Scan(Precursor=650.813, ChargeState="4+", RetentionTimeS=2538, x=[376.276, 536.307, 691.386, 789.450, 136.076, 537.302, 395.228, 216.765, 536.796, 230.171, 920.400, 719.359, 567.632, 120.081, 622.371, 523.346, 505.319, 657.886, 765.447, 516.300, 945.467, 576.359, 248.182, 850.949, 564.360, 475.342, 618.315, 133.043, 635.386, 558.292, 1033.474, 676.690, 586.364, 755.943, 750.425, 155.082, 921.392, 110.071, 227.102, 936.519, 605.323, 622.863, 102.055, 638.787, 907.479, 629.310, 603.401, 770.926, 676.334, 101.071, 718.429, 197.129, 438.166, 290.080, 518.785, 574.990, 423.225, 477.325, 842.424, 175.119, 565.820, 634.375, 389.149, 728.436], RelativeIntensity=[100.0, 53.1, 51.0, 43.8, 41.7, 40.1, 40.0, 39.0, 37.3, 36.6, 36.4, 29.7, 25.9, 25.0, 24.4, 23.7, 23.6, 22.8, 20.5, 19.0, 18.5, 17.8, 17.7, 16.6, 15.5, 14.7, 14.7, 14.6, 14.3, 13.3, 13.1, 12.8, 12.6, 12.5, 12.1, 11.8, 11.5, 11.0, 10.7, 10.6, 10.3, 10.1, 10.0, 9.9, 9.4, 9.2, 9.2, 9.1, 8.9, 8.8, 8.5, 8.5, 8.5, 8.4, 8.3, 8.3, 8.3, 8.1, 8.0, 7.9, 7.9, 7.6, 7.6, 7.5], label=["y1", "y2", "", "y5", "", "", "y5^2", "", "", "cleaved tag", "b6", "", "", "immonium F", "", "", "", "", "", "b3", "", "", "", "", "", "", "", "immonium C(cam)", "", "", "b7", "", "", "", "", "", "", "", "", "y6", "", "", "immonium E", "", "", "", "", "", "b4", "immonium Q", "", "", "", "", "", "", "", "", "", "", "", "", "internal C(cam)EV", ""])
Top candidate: (tmt)-GTQC(cam)EDINEC(cam)EVFPGVC(cam)K(tmt)
Estimated confidence: 0.99
Modified residues: a TMT 6/10/11-plex tag on the N-terminus, carbamidomethylation on C4, carbamidomethylation on C10, carbamidomethylation on C17 and a TMT 6/10/11-plex tag on K18
Theoretical neutral mass: 2599.2122 Da
Share of listed intensity explained: 35%
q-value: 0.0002
Measured neutral mass: 2599.223 Da
Order not shown by the fragments: G1-Q3, E5-D6, N8-V12, P14-V16
Probably co-isolated: (tmt)-MAGETPELTLEQPPQDASTK(tmt) (4+, m/z 651.10): 477.325 = y2; 564.360 = y3; 618.315 = b4; 719.359 = b5; 750.425 = y5

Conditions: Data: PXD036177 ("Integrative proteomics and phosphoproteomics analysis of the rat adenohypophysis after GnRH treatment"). Organism: Rattus norvegicus. Sample details: material: adenohypophysis; multiplexed conditions: negative control and GnRH (gonadorelin) treated. Proteolysis: trypsin. Mass spectrometer: Q Exactive HF. Fragmentation method: HCD.